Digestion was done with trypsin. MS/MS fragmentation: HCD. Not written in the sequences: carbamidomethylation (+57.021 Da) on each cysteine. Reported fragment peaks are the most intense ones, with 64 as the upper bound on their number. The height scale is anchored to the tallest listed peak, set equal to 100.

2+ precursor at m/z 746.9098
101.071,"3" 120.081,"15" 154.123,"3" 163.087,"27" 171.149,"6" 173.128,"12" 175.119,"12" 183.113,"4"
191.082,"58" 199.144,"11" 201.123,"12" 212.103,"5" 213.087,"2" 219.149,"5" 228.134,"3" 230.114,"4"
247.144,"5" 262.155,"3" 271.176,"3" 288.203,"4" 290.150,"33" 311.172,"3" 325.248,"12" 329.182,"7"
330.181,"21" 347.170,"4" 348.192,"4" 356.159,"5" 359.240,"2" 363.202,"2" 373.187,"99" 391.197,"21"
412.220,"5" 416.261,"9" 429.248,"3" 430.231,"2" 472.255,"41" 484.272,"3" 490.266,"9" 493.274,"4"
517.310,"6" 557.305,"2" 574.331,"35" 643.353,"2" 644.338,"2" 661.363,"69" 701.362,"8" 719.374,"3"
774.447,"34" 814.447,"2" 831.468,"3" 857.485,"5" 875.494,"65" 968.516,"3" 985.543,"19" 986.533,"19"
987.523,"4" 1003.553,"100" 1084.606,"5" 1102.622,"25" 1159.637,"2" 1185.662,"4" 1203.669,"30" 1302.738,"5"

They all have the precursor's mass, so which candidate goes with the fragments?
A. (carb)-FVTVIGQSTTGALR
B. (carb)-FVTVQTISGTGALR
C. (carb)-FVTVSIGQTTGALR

The answer is B, (carb)-FVTVQTISGTGALR.

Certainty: fairly high, 90%
Assigned peaks:
mz,ion
101.071,Imm-Q
120.081,Imm-F
163.087,a1
173.128,int(VT-CO)
175.119,y1
183.113,int(VT-H2O)
191.082,b1
201.123,int(VT)
212.103,int(QT-H2O)
228.134,int(VQ)
230.114,int(QT)
262.155,a2
271.176,y2-NH3
288.203,y2
290.150,b2
311.172,int(TVQ-H2O)
329.182,int(TVQ)
359.240,y3
363.202,a3
373.187,b3-H2O
391.197,b3
416.261,y4
429.248,y9-H2O++
430.231,int(TVQT)
472.255,b4-H2O
490.266,b4
493.274,y10-H2O++
517.310,y5
557.305,y6-NH3
574.331,y6
643.353,y7-H2O
644.338,y7-NH3
661.363,y7
701.362,b6-H2O
719.374,b6
774.447,y8
814.447,b7-H2O
857.485,y9-H2O
875.494,y9
985.543,y10-H2O
986.533,y10-NH3
1003.553,y10
1084.606,y11-H2O
1102.622,y11
1185.662,y12-H2O
1203.669,y12
1302.738,y13